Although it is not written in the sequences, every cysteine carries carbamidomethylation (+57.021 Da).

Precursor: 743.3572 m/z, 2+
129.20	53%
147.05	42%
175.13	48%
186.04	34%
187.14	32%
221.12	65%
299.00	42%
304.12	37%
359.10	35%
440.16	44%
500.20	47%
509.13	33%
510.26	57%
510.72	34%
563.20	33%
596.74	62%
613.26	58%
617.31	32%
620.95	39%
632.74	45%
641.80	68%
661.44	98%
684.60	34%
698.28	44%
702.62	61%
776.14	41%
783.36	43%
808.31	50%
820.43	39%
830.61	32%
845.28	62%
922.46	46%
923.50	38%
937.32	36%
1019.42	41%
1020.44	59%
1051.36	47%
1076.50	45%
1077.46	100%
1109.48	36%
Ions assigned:
- 147.05: y1
- 698.28: y5
- 845.28: y6
- 129.20: a2 or y1-H2O
ID: GVLTNGVM(+15.99)YECVK (fairly high, 90%)
Elemental formula: C63H104N16O21S2
Monoisotopic mass: 1484.7003 Da
Error: -0.3 ppm
Explained intensity: 11%
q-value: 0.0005
Taxon: Trichodesmium erythraeum

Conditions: The material is from Trichodesmium erythraeum IMS101. The sample: strain: IMS101. Protease for the digest: trypsin. Instrument used: Orbitrap Fusion. MS2 resolution: low (0.5 m/z tolerance).